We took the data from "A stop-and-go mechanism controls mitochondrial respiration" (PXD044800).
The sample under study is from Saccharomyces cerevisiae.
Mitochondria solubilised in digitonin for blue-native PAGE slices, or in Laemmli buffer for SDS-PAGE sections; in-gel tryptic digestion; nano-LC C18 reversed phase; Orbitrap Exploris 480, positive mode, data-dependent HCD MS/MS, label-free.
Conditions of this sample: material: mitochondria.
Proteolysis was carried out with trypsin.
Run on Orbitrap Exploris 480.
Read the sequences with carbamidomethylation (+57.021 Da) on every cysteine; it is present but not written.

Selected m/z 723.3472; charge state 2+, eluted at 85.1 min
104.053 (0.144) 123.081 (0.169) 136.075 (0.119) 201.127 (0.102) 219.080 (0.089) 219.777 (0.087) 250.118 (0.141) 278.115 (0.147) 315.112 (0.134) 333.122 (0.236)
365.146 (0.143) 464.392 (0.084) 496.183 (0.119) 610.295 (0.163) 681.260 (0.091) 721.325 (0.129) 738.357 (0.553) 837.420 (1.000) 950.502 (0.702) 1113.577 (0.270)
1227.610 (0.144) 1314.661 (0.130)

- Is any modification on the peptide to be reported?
  Nope.

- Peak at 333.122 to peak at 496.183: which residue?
  The residue matching the gap of 163.061 is tyrosine (Y), residue mass 163.063.

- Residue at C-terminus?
  R = arginine.

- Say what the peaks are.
  610.295 → y5+
738.357 → y6+ +Q
837.420 → y7+ +V
950.502 → y8+ +L
1113.577 → y9+ +Y
1227.610 → y10+ +N
1314.661 → y11+ +S
219.080 → b2+ +MS
333.122 → b3+ +N
496.183 → b4+ +Y
721.325 → y6-NH3+
315.112 → b3-H2O+
250.118 → int. NY-CO
278.115 → int. NY
365.146 → int. SNY
104.053 → immonium M
136.075 → immonium Y

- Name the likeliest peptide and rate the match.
  MSNYLVQNYGTR [very strong, 99%]

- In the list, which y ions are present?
  y5, y6, y7, y8, y9, y10 and y11.

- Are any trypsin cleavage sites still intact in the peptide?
  Zero missed sites.